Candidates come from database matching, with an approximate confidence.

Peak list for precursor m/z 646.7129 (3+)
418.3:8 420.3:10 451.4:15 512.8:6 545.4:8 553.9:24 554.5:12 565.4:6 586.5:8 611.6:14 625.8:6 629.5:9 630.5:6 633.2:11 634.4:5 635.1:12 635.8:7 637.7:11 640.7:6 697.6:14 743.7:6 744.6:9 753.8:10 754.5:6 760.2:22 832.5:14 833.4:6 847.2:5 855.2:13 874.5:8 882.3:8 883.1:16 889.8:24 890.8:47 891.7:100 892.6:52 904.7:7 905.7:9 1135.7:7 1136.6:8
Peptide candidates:
1) (+304.21)-DLLADK(+304.21)ELWAR: confident
Modifications: a TMTpro tag on the N-terminus and a TMTpro tag on K6
Mass error: -3.2 ppm
Explained intensity: 24%
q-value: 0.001
Species: Homo sapiens
Observed mass: 1937.117 Da
Ion assignments: 420.3: b1, 545.4: y4, 553.9: y6 2+, 611.6: y7 2+, 633.2: b6 2+, 697.6: b7 2+, 753.8: b8 2+, 760.2: y10 2+, 832.5: b5, 833.4: b5 M+1, 847.2: b9 2+

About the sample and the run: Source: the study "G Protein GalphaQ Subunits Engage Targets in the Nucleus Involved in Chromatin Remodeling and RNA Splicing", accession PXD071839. Species of origin: Homo sapiens. Sample conditions: strain: HEK293A; material: cells; extract: streptavidin pulldown of biotinylated proteins; multiplexed conditions: Galphaq(Q209L)-TurboID, Galphaq(wild type)-TurboID, TurboID-CaaX control. Proteolysis: trypsin. Acquisition: CID on Orbitrap Fusion. Fragment tolerance: 0.5 m/z.